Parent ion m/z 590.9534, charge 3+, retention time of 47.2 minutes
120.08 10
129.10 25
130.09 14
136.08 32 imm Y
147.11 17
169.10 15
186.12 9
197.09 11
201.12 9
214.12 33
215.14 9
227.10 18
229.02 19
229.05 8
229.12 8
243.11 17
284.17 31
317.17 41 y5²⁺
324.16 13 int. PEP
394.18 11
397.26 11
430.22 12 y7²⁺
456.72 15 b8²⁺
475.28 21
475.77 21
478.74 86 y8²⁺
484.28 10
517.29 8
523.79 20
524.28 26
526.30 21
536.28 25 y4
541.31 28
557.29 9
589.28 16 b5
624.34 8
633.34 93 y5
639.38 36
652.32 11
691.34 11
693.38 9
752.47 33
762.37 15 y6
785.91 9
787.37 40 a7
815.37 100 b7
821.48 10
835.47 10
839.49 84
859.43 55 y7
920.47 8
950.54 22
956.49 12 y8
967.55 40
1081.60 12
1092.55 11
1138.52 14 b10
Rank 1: YGPRDPEPPEPPTYR
Confidence: probable
Mods: none
Chemical formula: C80H115N21O25
Precursor error: +0.6 ppm
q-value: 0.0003
Protein match: Protein bassoon (BSN, Q9UPA5)
Protein positions: 1942-1956
Measured neutral mass: 1769.838 Da

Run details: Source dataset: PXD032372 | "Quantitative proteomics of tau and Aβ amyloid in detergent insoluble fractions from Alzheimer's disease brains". The biological material was derived from Homo sapiens. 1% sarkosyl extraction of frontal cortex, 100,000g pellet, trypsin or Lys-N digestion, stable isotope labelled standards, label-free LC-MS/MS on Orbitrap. Sample details: material: frontal cortex; clinical group: Alzheimer's disease. Digestion was done with trypsin. Note that the data were acquired on Orbitrap Eclipse with HCD fragmentation.